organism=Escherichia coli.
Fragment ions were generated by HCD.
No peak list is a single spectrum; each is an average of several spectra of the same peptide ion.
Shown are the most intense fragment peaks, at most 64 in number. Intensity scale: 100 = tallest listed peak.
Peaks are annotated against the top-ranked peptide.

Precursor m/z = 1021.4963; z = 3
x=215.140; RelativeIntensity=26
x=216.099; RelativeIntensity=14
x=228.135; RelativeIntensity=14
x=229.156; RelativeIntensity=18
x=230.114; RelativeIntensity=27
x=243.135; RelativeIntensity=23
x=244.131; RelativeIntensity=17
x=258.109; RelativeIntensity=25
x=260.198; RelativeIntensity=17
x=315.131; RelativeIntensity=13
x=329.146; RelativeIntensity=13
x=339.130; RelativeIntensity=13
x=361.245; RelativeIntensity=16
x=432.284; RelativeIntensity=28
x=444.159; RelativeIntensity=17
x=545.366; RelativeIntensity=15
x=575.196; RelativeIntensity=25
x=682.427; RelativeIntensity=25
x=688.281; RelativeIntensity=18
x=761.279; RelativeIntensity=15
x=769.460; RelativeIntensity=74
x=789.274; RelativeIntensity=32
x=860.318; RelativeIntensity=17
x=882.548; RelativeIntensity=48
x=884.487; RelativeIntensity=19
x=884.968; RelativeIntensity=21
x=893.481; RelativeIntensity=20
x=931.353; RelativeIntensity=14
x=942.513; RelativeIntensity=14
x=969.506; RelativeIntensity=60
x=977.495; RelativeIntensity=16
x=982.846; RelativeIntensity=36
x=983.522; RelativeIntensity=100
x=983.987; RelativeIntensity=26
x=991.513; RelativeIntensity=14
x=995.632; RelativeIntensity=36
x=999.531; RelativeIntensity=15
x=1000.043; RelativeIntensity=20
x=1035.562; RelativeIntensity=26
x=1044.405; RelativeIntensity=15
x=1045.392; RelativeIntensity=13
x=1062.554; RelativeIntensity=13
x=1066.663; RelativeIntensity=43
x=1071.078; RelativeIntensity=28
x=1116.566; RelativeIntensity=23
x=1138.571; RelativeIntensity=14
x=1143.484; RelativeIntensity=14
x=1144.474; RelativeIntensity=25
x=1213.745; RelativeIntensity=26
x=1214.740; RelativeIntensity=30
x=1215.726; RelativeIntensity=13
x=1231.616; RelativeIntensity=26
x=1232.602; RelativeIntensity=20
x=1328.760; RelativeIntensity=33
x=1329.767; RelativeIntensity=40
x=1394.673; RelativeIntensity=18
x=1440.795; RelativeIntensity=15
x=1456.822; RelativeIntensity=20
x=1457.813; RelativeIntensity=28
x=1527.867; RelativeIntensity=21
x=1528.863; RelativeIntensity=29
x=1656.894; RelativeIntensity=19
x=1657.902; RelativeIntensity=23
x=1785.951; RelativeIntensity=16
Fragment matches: 215.140 internal TL; 230.114 b2; 260.198 y2; 315.131 internal AQD; 329.146 internal EAQ; 361.245 y3; 432.284 y4; 545.366 y5; 682.427 y6; 769.460 y7; 882.548 y8; 884.487 y16-H2O²⁺; 884.968 y16-NH3²⁺; 893.481 y16²⁺; 991.513 y18-NH3²⁺; 995.632 y9; 1000.043 y18²⁺; 1035.562 y19²⁺; 1062.554 y20-NH3²⁺; 1066.663 y10; 1071.078 y20²⁺; 1213.745 y11; 1214.740 y11 isotope; 1215.726 y11 2nd isotope; 1328.760 y12; 1329.767 y12 isotope; 1456.822 y13; 1457.813 y13 isotope; 1527.867 y14; 1528.863 y14 isotope; 1656.894 y15; 1657.902 y15 isotope; 1785.951 y16
Matches:
* QTGC[Carbamidomethyl]AMLC[Carbamidomethyl]AANVQ[Deamidated]EAQDFALISHIATLK | 50%
* QTGC[Carbamidomethyl]AMLC[Carbamidomethyl]AANVQEAQ[Deamidated]DFALISHIATLK | 35%
* QTGC[Carbamidomethyl]AMLC[Carbamidomethyl]AAN[Deamidated]VQEAQDFALISHIATLK | 10%